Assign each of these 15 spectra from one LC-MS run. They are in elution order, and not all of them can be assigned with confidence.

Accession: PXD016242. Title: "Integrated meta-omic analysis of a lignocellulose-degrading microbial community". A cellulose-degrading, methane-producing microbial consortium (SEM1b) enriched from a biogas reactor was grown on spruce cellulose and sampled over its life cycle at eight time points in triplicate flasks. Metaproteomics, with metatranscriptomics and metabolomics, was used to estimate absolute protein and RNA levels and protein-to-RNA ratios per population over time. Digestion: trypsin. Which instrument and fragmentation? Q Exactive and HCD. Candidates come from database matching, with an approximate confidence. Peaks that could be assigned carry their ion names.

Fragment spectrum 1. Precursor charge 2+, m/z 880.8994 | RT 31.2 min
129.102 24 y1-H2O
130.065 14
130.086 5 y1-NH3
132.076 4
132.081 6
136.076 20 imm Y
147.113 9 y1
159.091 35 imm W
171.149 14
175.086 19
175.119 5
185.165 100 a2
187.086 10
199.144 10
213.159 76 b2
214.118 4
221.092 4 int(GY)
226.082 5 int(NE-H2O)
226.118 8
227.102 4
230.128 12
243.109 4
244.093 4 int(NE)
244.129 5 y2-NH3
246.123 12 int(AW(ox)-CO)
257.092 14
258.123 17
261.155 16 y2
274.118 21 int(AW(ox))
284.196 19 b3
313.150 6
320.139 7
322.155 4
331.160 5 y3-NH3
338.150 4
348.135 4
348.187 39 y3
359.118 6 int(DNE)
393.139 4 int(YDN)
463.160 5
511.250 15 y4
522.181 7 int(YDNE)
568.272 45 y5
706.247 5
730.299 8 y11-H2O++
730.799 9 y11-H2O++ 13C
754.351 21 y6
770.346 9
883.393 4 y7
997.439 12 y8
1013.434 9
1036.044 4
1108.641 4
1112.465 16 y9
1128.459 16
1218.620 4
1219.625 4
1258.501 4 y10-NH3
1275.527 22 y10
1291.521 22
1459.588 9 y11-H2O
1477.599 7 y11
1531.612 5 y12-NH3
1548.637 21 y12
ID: LVAW(ox)YDNEWGYSNK 75%

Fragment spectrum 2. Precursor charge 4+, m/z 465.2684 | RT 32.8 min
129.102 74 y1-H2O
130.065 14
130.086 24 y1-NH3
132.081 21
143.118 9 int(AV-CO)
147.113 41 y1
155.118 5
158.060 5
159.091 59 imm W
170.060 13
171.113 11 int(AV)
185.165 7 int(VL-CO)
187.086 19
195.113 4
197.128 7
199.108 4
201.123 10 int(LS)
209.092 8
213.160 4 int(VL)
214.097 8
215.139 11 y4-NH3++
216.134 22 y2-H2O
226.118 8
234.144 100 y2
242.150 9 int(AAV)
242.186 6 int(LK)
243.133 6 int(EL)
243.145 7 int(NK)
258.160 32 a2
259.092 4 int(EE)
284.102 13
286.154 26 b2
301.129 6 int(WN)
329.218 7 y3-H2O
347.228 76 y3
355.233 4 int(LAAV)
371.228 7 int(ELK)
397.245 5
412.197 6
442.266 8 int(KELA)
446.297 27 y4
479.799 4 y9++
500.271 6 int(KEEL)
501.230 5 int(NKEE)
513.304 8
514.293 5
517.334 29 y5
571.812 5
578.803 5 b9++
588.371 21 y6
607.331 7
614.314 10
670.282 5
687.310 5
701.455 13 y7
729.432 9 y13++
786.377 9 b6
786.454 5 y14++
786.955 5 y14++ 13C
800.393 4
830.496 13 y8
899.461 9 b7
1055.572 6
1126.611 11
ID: VWNKEELKELAAVLSK isolated at M+1 99%

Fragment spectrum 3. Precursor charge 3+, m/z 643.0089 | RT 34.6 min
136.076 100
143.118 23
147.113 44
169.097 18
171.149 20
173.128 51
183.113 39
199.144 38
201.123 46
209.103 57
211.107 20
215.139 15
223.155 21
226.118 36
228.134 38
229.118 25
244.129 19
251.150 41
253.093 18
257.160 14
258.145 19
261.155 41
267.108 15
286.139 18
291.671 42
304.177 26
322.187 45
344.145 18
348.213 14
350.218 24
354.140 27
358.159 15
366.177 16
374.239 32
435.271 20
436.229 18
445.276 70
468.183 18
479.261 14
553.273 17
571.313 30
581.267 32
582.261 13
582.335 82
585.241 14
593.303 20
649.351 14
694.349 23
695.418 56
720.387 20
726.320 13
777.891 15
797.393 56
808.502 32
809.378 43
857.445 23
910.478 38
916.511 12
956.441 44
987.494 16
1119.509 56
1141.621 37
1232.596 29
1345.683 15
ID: no peptide assigned

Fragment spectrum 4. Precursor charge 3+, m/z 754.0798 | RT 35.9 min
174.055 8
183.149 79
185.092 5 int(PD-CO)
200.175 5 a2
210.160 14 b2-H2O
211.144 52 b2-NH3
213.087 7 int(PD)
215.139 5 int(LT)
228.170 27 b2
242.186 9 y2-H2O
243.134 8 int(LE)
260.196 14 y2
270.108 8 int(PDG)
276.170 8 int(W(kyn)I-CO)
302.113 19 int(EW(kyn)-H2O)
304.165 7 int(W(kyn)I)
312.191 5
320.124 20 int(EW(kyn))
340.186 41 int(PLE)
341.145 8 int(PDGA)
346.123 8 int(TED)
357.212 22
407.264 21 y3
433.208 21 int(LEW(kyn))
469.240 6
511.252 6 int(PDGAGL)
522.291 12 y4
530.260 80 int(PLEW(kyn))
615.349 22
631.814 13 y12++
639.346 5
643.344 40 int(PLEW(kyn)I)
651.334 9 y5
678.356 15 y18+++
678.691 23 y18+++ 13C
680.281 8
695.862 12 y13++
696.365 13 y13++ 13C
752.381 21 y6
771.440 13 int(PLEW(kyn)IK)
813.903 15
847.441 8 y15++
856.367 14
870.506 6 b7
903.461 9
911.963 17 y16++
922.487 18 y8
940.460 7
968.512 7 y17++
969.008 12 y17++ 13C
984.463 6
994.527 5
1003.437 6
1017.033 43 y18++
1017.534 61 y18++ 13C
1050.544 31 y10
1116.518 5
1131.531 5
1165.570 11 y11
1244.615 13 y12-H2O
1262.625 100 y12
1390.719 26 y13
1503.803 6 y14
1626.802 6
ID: KVPLEW(kyn)IKPDGAGLTEDFIK 90%

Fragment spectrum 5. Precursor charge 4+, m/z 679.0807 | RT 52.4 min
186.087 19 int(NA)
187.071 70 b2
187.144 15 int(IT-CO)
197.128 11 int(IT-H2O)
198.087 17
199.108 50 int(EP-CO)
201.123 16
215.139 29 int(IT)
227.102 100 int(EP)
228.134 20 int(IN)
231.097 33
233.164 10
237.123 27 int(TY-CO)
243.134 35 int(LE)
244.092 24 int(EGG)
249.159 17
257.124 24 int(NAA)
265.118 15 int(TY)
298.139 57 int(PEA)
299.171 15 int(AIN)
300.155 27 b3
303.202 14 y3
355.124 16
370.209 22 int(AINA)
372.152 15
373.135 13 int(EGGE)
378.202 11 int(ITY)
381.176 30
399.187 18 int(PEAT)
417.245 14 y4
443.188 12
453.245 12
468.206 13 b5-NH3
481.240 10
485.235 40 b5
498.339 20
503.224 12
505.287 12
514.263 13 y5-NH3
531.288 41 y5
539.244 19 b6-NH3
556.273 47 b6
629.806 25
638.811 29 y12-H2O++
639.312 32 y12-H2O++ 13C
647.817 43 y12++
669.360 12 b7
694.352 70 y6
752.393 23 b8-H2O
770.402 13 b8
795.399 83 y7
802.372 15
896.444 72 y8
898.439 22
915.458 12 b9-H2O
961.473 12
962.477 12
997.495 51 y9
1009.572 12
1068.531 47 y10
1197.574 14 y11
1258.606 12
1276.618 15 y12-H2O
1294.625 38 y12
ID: DAINAAITYLEGGEPEATTTYNNGVK isolated at M+1 99%

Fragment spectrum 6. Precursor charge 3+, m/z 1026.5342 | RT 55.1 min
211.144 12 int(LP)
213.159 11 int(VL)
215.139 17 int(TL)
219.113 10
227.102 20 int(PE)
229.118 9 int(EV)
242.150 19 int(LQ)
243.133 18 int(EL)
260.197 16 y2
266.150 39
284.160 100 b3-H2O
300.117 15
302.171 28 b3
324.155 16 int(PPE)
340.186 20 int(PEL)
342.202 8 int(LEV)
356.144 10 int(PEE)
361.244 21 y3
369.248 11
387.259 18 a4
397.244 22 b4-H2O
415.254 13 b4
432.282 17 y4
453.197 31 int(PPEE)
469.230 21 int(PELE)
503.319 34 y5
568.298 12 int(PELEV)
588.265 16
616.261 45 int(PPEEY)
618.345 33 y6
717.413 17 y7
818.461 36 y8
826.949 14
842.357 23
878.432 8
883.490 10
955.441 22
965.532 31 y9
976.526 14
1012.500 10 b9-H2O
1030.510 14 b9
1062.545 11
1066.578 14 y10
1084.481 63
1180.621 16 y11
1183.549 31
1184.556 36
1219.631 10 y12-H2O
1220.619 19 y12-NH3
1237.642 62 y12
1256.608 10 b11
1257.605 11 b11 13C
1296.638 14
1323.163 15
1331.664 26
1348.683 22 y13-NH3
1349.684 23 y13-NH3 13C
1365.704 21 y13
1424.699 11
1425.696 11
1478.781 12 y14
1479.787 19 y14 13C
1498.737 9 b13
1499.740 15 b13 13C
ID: LSTLPPEEYPELEVLQGNTFTVDAATLK isolated at M+2 99%

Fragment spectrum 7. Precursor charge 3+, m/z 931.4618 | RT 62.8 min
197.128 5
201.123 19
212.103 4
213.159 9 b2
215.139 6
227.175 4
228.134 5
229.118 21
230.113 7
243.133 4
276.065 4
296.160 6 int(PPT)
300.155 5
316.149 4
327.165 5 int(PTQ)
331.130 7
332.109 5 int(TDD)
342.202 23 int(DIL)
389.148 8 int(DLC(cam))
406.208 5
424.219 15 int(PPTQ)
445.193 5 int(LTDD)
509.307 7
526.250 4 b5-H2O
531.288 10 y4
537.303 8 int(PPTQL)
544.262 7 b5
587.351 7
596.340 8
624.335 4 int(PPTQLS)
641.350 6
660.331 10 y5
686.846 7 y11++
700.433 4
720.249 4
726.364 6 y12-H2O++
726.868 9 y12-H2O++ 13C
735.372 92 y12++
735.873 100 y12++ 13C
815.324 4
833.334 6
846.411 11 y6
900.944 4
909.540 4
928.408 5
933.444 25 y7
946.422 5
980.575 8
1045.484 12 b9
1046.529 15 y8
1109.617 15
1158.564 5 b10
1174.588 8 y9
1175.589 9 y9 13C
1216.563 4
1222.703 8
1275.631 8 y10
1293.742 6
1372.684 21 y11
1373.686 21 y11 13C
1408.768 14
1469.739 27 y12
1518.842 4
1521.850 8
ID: VLTDDLC(cam)DILYPPTQLSWENLER isolated at M+2 99%

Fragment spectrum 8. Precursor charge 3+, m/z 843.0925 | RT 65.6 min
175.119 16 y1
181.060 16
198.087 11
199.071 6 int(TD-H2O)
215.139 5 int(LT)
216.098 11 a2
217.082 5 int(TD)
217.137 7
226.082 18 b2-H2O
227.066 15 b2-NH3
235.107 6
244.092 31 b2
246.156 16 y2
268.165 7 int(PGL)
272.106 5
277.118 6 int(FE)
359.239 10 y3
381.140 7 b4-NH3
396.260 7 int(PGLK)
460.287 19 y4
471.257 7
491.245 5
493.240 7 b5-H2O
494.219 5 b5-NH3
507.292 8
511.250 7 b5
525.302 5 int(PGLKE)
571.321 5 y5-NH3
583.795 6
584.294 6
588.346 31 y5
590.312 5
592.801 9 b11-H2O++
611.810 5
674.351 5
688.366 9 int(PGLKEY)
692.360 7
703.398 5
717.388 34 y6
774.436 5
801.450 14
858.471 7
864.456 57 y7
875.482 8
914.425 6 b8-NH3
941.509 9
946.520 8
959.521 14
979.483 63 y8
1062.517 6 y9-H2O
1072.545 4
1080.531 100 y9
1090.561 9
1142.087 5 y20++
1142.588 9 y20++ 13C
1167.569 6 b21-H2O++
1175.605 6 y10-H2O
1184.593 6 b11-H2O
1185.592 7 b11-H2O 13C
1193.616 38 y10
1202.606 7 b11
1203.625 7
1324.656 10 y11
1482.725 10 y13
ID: QDPGLKEYLGTMLTDFEQTLAR isolated at M+1 99%

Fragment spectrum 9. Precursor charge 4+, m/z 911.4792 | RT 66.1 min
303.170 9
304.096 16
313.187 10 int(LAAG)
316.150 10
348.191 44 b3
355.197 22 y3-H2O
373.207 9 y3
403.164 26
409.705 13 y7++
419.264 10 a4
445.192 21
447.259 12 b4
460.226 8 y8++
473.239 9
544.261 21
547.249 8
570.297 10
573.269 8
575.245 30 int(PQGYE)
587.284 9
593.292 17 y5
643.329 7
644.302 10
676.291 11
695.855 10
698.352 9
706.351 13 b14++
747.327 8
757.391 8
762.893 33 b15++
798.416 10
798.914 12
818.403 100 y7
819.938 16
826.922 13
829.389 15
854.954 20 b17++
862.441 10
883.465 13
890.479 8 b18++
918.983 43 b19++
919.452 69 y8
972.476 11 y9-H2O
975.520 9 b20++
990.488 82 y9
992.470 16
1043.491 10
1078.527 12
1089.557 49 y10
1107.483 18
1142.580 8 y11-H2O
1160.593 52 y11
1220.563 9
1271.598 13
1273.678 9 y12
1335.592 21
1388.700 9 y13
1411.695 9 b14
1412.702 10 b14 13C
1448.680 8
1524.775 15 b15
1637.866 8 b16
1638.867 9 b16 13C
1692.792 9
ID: LAYVGDGNNVAHSLLLAAGLVGM(ox)DIAVATPQGYEPK isolated at M+2 99%

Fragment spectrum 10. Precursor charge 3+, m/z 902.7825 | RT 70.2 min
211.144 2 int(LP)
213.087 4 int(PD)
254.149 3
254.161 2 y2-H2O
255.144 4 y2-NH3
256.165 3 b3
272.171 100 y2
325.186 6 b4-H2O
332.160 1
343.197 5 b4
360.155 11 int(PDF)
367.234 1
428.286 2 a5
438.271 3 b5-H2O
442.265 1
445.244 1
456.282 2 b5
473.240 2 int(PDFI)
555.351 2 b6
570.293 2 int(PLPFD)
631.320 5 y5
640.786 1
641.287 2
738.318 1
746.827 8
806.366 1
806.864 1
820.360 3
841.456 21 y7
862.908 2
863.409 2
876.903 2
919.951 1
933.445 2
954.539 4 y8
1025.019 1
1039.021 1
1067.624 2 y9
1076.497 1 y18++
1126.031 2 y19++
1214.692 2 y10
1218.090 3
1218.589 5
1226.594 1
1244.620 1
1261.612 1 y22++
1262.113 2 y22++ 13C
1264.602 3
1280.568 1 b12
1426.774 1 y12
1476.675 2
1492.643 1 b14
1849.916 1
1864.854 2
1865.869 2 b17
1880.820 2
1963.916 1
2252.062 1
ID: AIASLVSDEELNPDFILPLPFDPR with a calcium ion in place of two protons (+37.947 Da); the site is not settled 90%

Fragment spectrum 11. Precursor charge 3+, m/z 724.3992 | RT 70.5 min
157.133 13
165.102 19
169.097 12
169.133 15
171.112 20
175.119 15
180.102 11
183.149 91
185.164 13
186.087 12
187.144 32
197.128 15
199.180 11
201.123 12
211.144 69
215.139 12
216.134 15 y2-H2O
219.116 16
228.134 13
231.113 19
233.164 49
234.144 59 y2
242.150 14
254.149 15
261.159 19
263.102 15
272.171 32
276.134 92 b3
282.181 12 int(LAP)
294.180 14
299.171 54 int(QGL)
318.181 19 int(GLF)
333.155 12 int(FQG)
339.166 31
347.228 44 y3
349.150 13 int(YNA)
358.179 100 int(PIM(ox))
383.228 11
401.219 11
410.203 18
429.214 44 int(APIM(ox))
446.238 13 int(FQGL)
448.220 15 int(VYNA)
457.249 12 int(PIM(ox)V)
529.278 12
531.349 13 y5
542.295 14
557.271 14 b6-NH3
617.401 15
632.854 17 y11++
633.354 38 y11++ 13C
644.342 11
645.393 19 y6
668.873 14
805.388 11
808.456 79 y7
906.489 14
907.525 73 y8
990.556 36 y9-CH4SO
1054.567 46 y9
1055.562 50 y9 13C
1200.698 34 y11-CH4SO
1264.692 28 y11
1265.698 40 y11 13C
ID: GAFQGLFLAPIM(ox)VYNALLSK isolated at M+2 90%

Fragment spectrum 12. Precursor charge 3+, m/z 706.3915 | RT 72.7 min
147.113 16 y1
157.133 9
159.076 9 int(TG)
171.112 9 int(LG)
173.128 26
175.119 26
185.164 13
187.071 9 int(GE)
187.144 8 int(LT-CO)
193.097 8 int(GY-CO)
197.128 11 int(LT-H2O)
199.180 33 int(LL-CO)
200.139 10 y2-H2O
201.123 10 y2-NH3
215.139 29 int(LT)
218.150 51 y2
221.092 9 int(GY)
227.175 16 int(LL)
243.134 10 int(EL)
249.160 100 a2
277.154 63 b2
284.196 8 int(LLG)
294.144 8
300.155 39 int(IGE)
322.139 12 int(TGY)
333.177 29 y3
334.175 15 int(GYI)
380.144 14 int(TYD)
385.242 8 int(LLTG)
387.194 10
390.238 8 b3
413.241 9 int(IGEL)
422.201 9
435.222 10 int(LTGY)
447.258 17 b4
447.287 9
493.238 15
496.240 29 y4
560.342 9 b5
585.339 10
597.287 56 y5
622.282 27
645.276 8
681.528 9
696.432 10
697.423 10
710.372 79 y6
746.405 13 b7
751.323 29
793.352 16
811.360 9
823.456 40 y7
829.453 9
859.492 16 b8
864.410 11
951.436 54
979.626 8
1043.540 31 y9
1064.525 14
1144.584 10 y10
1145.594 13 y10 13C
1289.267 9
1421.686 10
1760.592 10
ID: YLLGIGELLTGYILTYDAK isolated at M+1 99%

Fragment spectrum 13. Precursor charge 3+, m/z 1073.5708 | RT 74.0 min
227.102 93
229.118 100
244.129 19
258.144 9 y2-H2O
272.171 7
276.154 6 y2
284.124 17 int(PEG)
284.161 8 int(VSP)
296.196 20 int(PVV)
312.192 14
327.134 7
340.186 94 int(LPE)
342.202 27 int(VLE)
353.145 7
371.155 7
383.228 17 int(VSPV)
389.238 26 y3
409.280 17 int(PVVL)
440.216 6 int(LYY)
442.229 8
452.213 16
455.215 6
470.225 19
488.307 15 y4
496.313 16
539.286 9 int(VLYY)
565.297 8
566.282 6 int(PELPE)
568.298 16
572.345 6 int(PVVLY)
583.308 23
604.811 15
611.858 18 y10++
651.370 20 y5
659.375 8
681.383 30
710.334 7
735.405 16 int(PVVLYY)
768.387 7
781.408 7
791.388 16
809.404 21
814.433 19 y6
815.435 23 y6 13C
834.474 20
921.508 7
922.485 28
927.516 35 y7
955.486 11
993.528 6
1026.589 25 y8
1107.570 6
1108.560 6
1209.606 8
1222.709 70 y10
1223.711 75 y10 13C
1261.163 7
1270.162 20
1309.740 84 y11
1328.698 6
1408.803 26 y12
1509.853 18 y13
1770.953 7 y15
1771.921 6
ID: EILPELPEGAVIAN(deam)TC(cam)TVSPVVLYYVLEK isolated at M+1 75%; else EILPELPEGAVIANTC(cam)TVSPVVLYYVLEK isolated at M+2 10%
A deamidated peptide is hard to tell from a heavier isotope of the unmodified one.

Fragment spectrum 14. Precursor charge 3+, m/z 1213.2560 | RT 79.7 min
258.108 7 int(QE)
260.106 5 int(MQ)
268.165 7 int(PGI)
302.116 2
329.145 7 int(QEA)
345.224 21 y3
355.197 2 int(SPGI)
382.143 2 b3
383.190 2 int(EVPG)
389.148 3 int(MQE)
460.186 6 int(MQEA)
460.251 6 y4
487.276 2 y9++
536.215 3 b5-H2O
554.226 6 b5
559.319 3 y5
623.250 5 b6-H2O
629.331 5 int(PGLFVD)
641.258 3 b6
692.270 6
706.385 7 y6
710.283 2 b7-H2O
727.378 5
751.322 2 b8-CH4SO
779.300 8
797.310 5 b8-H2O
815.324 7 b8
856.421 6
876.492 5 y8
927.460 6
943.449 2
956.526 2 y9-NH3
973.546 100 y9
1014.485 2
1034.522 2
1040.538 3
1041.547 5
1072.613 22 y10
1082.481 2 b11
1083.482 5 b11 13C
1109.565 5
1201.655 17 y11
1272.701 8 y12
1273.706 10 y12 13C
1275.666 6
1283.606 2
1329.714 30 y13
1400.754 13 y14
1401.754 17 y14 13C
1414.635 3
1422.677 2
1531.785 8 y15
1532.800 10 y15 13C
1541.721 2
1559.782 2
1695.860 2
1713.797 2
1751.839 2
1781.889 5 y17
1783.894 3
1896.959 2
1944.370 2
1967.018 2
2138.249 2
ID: YAM(ox)TASSSPGISLMQEALSYMAGAEVPGLFVDAVR isolated at M+2 98%

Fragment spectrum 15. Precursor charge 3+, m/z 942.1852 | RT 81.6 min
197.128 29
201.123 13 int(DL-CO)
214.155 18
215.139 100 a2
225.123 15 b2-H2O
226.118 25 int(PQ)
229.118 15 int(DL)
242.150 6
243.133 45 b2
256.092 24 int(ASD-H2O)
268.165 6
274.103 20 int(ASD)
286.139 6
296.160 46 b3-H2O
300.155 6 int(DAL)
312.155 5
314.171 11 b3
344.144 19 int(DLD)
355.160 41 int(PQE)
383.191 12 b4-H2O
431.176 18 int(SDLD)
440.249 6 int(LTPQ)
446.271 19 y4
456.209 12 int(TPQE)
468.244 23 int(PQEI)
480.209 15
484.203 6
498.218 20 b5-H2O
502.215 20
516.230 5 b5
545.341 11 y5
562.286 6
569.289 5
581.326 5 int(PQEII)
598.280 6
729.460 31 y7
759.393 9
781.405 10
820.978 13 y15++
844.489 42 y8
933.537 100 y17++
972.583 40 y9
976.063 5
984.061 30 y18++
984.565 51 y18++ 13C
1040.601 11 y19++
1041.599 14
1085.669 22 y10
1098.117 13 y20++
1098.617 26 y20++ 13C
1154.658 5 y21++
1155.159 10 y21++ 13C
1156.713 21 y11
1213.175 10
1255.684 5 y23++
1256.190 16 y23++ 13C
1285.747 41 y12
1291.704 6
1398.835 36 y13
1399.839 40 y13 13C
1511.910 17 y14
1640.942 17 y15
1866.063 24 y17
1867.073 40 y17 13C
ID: Q(deam)IASDLDLTPQEIIEALKDALVSAIR isolated at M+1 90%